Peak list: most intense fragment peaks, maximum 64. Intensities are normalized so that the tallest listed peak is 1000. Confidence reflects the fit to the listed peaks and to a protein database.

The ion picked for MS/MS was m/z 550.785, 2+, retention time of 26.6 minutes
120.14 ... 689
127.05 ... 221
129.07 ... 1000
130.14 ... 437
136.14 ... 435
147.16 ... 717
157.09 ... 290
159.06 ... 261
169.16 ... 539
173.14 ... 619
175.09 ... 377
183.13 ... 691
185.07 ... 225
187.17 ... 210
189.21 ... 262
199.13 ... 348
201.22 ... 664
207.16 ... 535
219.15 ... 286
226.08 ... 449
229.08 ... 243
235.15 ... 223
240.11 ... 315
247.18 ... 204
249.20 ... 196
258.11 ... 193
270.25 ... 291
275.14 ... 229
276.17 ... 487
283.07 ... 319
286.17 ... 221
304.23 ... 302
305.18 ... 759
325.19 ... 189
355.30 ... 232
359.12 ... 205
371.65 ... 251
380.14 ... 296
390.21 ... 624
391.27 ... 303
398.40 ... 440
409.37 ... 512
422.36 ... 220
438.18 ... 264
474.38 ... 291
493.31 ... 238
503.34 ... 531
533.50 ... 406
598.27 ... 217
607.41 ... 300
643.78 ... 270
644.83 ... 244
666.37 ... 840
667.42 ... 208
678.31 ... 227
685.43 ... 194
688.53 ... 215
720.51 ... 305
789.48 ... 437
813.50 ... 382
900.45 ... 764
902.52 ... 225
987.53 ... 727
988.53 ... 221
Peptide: LSSFYINEK [0.99]
Elemental formula: C51H77N11O16
Share of listed intensity explained: 43%
Backbone bonds with an ion: 8 of 8
Residues whose order the peaks leave open: none
Peak annotations:
120.14 imm. F
129.07 y1-H2O
136.14 imm. Y
147.16 y1
173.14 a2
183.13 b2-H2O
201.22 b2
258.11 y2-H2O
270.25 b3-H2O
276.17 y2
390.21 y3
503.34 y4
598.27 b5
666.37 y5
667.42 y5 13C
813.50 y6
900.45 y7
987.53 y8
988.53 y8 13C

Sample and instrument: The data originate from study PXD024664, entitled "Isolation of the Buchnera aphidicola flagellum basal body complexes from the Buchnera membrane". The origin of the sample is Buchnera aphidicola str. APS (Acyrthosiphon pisum). Conditions of this sample: strain: APS (symbiont of Acyrthosiphon pisum); material: Buchnera cells isolated from pea aphids; host: Acyrthosiphon pisum line LSR1, 4th instar. Cleaved with trypsin. Measured on Orbitrap Fusion. Expect fragment mass errors of up to 0.5 m/z.